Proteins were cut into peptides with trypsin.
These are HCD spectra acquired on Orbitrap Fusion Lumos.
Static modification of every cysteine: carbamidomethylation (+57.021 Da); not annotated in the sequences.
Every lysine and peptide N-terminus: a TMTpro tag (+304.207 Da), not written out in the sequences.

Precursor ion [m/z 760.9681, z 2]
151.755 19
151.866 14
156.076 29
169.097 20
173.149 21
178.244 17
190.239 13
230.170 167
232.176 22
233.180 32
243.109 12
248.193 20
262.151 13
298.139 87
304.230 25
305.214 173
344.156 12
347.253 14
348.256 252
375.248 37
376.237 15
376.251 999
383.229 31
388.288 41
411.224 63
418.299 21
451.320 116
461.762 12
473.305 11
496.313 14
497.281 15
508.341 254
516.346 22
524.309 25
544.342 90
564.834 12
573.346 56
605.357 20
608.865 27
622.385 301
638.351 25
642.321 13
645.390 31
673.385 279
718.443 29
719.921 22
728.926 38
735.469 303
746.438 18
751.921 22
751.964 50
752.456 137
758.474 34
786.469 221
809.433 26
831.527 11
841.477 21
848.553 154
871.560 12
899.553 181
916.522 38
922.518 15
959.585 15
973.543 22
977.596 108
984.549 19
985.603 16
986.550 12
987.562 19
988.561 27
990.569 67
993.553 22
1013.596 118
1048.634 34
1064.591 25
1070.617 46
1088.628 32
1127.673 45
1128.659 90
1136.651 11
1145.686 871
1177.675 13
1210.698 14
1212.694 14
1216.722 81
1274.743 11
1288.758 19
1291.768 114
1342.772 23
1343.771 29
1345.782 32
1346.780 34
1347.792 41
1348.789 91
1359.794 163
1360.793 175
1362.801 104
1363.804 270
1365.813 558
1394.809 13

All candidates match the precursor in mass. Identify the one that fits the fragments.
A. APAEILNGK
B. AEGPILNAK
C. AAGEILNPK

Choice A (APAEILNGK). Ion types: b and y; matched: 17 for A, 6 for B and 6 for C.

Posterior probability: 99%
Peak assignments: {"y1": 451.320, "y2": 508.341, "y3": 622.385, "y4": 735.469, "y5": 848.553, "y6": 977.596, "y7": 1048.634, "y8": 1145.686, "y8²⁺": 573.346, "b1": 376.251, "b2": 473.305, "b3": 544.342, "b4": 673.385, "b5": 786.469, "b6": 899.553, "b7": 1013.596, "b8": 1070.617, "y3-NH3": 605.357, "y4-NH3": 718.443, "y5-NH3": 831.527, "y6-H2O": 959.585, "y8-H2O": 1127.673, "y8-NH3": 1128.659, "y8-NH3²⁺": 564.834, "a1": 348.256, "a3": 516.346, "a4": 645.390, "a5": 758.474, "a6": 871.560, "a7": 985.603, "prec-H2O²⁺": 751.964, "prec-NH3²⁺": 752.456, "int PA": 169.097, "int PAE": 298.139, "int PAEI": 411.224, "int PAEIL": 524.309, "int PAEILN": 638.351, "intact tag": 305.214}